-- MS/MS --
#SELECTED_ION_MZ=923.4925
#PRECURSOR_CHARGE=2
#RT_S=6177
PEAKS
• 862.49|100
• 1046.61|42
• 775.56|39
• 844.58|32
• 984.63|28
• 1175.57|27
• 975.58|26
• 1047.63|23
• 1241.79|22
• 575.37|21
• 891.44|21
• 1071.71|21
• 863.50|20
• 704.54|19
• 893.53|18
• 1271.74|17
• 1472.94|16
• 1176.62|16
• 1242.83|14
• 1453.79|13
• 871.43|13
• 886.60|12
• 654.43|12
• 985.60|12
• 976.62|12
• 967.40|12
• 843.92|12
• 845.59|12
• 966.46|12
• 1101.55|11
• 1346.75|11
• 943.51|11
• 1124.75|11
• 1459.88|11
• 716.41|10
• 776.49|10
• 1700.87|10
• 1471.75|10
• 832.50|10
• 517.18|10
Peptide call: DATVLK(+43.01)EALSAESLDLK
Chance of being right: 90%
Modified residues: carbamylation on K6
Molecular formula: C79H136N20O30
Calculated monoisotopic mass: 1844.9731 Da
Precursor error: -1.4 ppm
Bond coverage: 10 of 16
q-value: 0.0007
Measured neutral mass: 1844.970 Da
Ion assignments: {"y8": 862.49, "y10": 1046.61, "y7": 775.56, "b9": 984.63, "y11": 1175.57, "y9": 975.58, "y10 13C": 1047.63, "y5": 575.37, "b10": 1071.71, "y8 13C": 863.50, "y6": 704.54, "b12": 1271.74, "y11 13C": 1176.62, "b14-18": 1453.79, "b8": 871.43, "b6-17": 654.43, "b9 13C": 985.60, "y9 13C": 976.62, "b9-17": 967.40, "b9-18": 966.46, "y12": 1346.75, "b11-18": 1124.75, "y13": 1459.88, "y7 13C": 776.49, "b14": 1471.75}

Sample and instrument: The study covers Triticum aestivum and [Pennisetum] glaucum subsp. monodii. Recorded for this sample: extract: total protein, SDS-PAGE pre-fractionated, in-gel tryptic digest. Digest: trypsin. Fragmentation was carried out by CID, with LTQ Orbitrap Elite as the instrument. Fragments were measured at unit resolution, so match them within 0.5 m/z.